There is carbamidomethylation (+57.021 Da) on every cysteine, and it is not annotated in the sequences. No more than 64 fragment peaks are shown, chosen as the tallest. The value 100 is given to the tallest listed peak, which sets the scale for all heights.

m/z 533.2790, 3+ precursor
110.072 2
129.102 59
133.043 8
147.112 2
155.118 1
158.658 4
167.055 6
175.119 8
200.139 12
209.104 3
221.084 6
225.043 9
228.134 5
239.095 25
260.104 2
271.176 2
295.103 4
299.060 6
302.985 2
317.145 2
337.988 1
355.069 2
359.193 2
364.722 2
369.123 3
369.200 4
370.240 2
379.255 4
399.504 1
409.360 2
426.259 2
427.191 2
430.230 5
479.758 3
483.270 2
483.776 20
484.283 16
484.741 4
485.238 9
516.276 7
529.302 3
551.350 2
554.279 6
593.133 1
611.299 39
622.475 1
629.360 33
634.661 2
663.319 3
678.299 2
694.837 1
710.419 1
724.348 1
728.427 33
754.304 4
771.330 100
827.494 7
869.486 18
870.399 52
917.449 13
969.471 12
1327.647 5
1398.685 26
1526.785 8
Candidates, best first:
1. AKASSALVVCGGQGHR [very strong]
Mods: only the fixed ones; Elemental formula: C65H112N24O21S; Theoretical neutral mass: 1596.8155 Da; Bond coverage: 11 of 15; Protein: Rho guanine nucleotide exchange factor 10 (ARHGEF10, O15013); Measured neutral mass: 1596.815 Da
Peak identities:
110.072 2 immonium H
129.102 59 n/a
133.043 8 immonium C(cam)
147.112 2 n/a
155.118 1 n/a
158.658 4 n/a
167.055 6 n/a
175.119 8 y1
200.139 12 b2
209.104 3 n/a
221.084 6 n/a
225.043 9 n/a
228.134 5 n/a
239.095 25 n/a
260.104 2 internal-VC
271.176 2 b3
295.103 4 n/a
299.060 6 n/a
302.985 2 n/a
317.145 2 internal-ASSA
337.988 1 n/a
355.069 2 n/a
359.193 2 internal-SSAL
364.722 2 b8++
369.123 3 n/a
369.200 4 y3
370.240 2 n/a
379.255 4 n/a
399.504 1 n/a
409.360 2 n/a
426.259 2 n/a
427.191 2 y8-NH3++
430.230 5 n/a
479.758 3 n/a
483.270 2 n/a
483.776 20 n/a
484.283 16 n/a
484.741 4 n/a
485.238 9 y9++
516.276 7 b6
529.302 3 n/a
551.350 2 n/a
554.279 6 y5
593.133 1 n/a
611.299 39 y6
622.475 1 n/a
629.360 33 b7
634.661 2 n/a
663.319 3 n/a
678.299 2 n/a
694.837 1 n/a
710.419 1 b8-H2O
724.348 1 n/a
728.427 33 b8
754.304 4 y7-NH3
771.330 100 y7
827.494 7 b9
869.486 18 n/a
870.399 52 y8
917.449 13 n/a
969.471 12 y9
1327.647 5 y13
1398.685 26 y14
1526.785 8 y15

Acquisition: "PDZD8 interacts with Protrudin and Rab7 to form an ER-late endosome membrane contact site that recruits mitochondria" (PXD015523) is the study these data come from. In terms of species, the sample is from Homo sapiens. Experimental condition: strain: HCT116; material: cells; treatment: DSP crosslinking; extract: immunoprecipitation, on-bead tryptic digest. Proteolysis was carried out with trypsin. Acquisition instrument: Q Exactive Plus. The software merged each recognised isotope cluster into one peak at charge 1.